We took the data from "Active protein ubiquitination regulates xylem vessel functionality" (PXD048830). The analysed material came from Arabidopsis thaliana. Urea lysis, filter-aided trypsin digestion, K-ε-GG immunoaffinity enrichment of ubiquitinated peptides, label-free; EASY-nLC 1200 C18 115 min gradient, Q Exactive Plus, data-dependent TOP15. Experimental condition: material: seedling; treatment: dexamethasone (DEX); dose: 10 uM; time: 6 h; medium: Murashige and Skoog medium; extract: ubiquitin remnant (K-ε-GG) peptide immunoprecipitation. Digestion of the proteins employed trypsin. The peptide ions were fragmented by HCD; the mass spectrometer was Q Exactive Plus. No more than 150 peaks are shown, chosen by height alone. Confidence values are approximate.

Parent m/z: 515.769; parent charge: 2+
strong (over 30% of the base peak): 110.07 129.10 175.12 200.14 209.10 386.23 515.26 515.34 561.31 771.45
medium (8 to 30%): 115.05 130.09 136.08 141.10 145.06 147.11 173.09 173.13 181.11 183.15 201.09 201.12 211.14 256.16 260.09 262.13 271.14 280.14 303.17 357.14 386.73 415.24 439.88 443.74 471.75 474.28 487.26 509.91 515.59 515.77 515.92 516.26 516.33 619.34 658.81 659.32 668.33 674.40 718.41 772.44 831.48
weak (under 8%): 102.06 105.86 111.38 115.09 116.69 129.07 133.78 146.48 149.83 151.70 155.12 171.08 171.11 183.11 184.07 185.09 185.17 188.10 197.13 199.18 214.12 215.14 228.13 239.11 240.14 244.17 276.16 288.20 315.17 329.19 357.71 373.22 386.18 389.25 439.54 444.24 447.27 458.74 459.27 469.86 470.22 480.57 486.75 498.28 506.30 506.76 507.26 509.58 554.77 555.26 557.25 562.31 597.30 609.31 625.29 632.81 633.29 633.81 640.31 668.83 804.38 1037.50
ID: SGDPISGK[GG]R, very strong
Monoisotopic mass: 1029.5203 Da
Explained intensity: 31%
Bond coverage: 6 of 8
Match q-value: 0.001
Precursor neutral mass: 1029.523 Da
Assigned peaks:
175.12  y1
474.28  y3
561.31  y4
674.40  y5
771.45  y6
386.23  y6^2
443.74  y7^2
145.06  b2
260.09  b3
357.14  b4
470.22  b5
557.25  b6
329.19  y5-NH3^2
506.76  p-H2O^2
515.77  p^2
386.73  y6^2 13C
444.24  y7^2 13C
562.31  y4 13C